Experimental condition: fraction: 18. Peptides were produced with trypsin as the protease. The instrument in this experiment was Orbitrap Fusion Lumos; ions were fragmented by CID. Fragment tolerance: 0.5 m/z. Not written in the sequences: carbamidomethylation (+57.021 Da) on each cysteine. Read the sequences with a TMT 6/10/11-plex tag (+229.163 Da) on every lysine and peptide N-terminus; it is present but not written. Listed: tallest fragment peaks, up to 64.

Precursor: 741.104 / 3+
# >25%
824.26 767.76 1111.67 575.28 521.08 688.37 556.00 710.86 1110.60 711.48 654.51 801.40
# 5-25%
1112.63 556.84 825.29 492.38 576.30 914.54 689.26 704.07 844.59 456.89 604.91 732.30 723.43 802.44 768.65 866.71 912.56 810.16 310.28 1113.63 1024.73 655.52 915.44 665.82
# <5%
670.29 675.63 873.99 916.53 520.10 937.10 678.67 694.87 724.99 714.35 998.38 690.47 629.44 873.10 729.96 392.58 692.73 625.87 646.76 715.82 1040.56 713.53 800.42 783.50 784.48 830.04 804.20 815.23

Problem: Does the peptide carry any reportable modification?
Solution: No modifications to list.

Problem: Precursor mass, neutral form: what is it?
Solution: 2220.290 Da, obtained as 3 × (m/z − 1.00728).

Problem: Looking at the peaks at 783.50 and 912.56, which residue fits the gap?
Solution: Gap 129.06: glutamate (E), residue mass 129.04.

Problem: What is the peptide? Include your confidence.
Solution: VLLDIEAGAPVLLIPESSR
Certainty: 99%

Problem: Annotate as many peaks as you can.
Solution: 456.89 = b6^2, 492.38 = b7^2, 556.00 = y10^2, 575.28 = y5, 576.30 = y5 M+1, 604.91 = b10^2, 654.51 = b11^2, 688.37 = y6, 689.26 = y6 M+1, 710.86 = b12^2, 767.76 = b13^2, 783.50 = b5, 801.40 = y7, 802.44 = y7 M+1, 824.26 = b14^2, 912.56 = b6, 914.54 = y8, 915.44 = y8 M+1, 937.10 = b16^2, 1040.56 = b8, 1110.60 = y10, 1111.67 = b9, 1112.63 = b9 M+1

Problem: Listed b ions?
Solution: b5, b6, b7, b8, b9, b10, b11, b12, b13, b14 and b16.